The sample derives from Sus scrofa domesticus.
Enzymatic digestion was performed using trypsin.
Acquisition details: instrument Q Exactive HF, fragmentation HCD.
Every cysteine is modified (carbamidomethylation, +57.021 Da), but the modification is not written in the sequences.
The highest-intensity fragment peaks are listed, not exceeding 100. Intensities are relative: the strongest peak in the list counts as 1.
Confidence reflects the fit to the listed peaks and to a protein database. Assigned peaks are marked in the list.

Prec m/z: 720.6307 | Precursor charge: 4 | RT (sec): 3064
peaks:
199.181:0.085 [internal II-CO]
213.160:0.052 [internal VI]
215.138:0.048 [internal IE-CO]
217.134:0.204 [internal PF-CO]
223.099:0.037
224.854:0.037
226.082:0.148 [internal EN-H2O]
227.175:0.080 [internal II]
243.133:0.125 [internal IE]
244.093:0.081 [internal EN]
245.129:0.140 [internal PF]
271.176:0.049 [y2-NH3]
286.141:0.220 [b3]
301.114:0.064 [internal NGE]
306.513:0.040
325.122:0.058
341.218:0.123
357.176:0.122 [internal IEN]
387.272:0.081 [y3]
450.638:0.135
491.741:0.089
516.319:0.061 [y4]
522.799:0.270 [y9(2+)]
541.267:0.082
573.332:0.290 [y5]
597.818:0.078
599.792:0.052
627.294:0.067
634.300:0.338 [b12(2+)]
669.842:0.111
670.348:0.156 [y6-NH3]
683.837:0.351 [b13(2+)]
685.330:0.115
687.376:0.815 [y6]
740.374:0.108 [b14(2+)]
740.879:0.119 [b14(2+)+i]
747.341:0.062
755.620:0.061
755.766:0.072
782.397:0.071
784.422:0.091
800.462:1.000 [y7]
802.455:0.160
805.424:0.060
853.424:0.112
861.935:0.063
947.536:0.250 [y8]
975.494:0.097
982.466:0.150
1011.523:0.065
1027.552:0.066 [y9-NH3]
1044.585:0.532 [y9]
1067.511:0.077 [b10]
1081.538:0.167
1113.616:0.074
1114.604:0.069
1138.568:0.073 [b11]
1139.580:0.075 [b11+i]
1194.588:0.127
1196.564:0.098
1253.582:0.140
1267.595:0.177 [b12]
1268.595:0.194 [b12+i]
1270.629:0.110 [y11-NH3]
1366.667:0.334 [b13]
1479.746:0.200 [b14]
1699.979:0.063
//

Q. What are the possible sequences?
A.
* LGDPAEYAHLAQ(deam)VIIENPFLNGEVIR | 95%

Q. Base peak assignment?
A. m/z 800.462 = y7; the last 7 residues (LNGEVIR), charge 1+.

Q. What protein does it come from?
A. 3-hydroxyacyl-CoA dehydrogenase type-2 (HSD17B10, A0A8D1WB63), residues 259 to 284.

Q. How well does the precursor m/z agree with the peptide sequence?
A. The m/z calculates to 720.6289, so the error is +2.5 ppm.

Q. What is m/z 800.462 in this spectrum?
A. m/z 800.462 = y7; the last 7 residues (LNGEVIR), charge 1+.